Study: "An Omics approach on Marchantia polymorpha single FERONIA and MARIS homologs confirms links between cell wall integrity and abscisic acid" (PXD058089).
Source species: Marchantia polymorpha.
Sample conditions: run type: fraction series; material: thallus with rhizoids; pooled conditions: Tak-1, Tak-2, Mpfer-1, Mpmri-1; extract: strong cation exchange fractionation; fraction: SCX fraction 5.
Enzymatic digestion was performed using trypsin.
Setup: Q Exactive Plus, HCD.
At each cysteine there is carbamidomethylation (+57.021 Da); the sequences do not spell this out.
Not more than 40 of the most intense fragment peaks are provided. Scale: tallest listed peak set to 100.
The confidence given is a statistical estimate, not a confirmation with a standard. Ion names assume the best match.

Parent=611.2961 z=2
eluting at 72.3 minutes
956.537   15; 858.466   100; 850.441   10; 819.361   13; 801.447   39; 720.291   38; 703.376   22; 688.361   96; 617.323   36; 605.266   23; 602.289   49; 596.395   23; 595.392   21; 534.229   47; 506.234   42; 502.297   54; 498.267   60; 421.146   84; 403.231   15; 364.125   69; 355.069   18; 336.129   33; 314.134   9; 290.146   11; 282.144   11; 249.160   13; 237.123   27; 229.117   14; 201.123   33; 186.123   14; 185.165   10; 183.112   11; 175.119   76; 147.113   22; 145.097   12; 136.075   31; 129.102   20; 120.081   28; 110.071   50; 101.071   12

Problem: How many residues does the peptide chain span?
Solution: Number of residues: 11.

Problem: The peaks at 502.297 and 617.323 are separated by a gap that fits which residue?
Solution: Taking the difference yields 115.026, in agreement with aspartate (D), residue mass 115.027.

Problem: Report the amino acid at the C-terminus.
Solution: Arginine, written R.

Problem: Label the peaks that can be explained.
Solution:
175.119 → y1 +R
290.146 → y2 +D
403.231 → y3 +L
502.297 → y4 +V
617.323 → y5 +D
688.361 → y6 +A
801.447 → y7 +L
858.466 → y8 +G
498.267 → y9++ +H
364.125 → b3 +(-17.03)-QDH
421.146 → b4 +G
534.229 → b5 +L
605.266 → b6 +A
720.291 → b7 +D
819.361 → b8 +V
336.129 → a3
506.234 → a5
602.289 → parent-H2O++
201.123 → internal-LD-CO
229.117 → internal-LD
101.071 → Imm-Q
110.071 → Imm-H

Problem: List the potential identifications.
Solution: (-17.03)-QDHGLADVLDR (99%)

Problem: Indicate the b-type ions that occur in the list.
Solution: b3, b4, b5, b6, b7 and b8.